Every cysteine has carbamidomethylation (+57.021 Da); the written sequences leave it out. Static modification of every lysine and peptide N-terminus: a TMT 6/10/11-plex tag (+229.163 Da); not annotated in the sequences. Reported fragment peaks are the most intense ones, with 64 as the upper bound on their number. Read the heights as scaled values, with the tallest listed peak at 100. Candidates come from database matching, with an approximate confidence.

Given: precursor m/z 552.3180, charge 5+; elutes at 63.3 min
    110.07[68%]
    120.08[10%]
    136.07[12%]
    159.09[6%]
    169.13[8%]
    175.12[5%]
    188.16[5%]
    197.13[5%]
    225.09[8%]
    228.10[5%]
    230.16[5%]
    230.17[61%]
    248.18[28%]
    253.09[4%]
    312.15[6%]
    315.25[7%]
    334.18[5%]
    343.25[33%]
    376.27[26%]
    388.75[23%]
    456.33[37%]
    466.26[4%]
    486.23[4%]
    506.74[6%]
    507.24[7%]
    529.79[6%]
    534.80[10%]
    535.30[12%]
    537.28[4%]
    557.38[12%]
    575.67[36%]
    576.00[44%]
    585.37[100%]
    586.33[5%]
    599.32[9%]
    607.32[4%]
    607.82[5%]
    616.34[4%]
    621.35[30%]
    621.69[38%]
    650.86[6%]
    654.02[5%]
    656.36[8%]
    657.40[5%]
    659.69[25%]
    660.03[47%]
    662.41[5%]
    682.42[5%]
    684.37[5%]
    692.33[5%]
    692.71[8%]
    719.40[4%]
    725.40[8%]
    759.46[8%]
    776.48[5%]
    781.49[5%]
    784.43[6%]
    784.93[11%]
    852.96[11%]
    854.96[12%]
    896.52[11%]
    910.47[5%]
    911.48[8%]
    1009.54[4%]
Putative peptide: LLEPVDHGKIEYEPFRK
Confidence in the match: 99%
Could also be: nothing close
Modified residues: only the fixed ones; Monoisotopic mass: 2756.5834 Da; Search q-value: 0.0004; Source protein: Probable ATP-dependent RNA helicase DDX46 (Ddx46, Q569Z5); Precursor neutral mass: 2756.554 Da; Order not shown by the fragments: G8-I10, Y12-E13, P14-R16
Fragment ions:
y1: 376.27
y4: 776.48
y4 2+: 388.75
y6 2+: 534.80
y7 2+: 599.32
y10 3+: 575.67
y11 3+: 621.35
y12 3+: 659.69
y13 3+: 692.71
b1: 343.25
b2: 456.33
b3: 585.37
b4: 682.42
b5: 781.49
b6: 896.52
y3-NH3: 662.41
y4-NH3: 759.46
a1: 315.25
a3: 557.38
int(PV-CO): 169.13
int(PV): 197.13
int(DH-CO): 225.09
int(DH): 253.09
int(PVD): 312.15
int(GKIE): 657.40
imm H: 110.07
imm F: 120.08
imm Y: 136.07
intact tag: 230.17
y6 2+ isotope: 535.30
y10 3+ isotope: 576.00
y11 3+ isotope: 621.69
y12 3+ isotope: 660.03

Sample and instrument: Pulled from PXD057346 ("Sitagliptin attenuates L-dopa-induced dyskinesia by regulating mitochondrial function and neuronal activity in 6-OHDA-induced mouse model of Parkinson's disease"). The biological material was derived from Mus musculus. Sample details: run type: fraction series; material: striatum; mixed conditions: vehicle + L-dopa and sitagliptin + L-dopa; fraction: fraction 11. Proteins were cut into peptides with trypsin. Acquisition details: instrument Orbitrap Exploris 240, fragmentation HCD.